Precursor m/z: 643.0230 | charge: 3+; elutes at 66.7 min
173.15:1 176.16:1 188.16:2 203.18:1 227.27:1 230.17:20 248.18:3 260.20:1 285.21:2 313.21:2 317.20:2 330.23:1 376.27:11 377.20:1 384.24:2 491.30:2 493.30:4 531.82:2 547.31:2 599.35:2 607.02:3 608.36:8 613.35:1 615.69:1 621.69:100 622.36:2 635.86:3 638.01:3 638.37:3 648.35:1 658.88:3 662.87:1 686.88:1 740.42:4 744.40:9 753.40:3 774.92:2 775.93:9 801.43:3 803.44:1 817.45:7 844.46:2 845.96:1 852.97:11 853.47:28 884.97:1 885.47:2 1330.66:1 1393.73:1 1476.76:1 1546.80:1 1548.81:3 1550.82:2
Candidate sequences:
1) [TMT6plex]-M[Oxidation]AYTGK[TMT6plex]YFDK[TMT6plex] (confidence 99%)
PTMs: a TMT 6/10/11-plex tag on the N-terminus, oxidation on M1, a TMT 6/10/11-plex tag on K6 and a TMT 6/10/11-plex tag on K10
Calculated mass: 1926.0530 Da
Matched intensity: 59%
Bonds covered: 8 of 9
Protein: Transketolase (TKT, P29401)
Location: 135-144
Cleavage: one end was not made by the enzyme
Explained peaks: {"230.17": "whole tag", "376.27": "y_1", "377.20": "b_1", "384.24": "b_2-CH4SO", "491.30": "y_2", "547.31": "b_3-CH4SO", "599.35": "y_6-H2O++", "608.36": "y_6++", "621.69": "p-CH4SO+++", "638.37": "y_3", "648.35": "b_4-CH4SO", "658.88": "y_7++", "740.42": "y_8++", "775.93": "y_9++", "801.43": "y_4"}

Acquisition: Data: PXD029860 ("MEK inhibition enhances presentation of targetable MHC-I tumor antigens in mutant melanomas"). Species sampled: Homo sapiens. Proteins were subjected to digestion with trypsin. Run on Orbitrap Exploris 480, fragmented with HCD.